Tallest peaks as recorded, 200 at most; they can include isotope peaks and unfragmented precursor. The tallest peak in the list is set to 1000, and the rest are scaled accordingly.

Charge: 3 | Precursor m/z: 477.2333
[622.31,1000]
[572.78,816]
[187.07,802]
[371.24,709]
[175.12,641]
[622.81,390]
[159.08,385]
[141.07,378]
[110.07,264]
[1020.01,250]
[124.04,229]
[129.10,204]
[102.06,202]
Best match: GEVMRDDAGQPVR [very likely]
Modified residues: none
Protein: histidine kinase (CCNA_02967, A0A0H3CBZ2)
Protein positions: 247-259
Species: Caulobacter vibrioides
Neutral mass: 1428.678 Da
Stretches of unproven order: G1-E2, M4-Q10, P11-V12
Ions assigned: Imm-E = 102.06 | a2 = 159.08 | y1 = 175.12 | b2 = 187.07 | y3 = 371.24 | y10^2 = 572.78 | y11^2 = 622.31 | y11^2 13C = 622.81

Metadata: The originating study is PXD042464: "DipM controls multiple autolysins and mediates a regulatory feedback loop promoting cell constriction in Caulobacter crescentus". The sample comes from Caulobacter vibrioides. Formaldehyde-crosslinked cells grown in M2G with xylose were lysed (French press, Triton X-100), anti-FLAG magnetic bead pull-down, on-bead trypsin digestion, C18 cleanup, LC-MS/MS on Q Exactive Plus. Sample details: strain: NA1000 derivative; material: cells; extract: anti-FLAG co-immunoprecipitation after formaldehyde crosslinking. Proteins were proteolysed with trypsin. Peptides were fragmented with HCD and the spectra were recorded on Q Exactive Plus.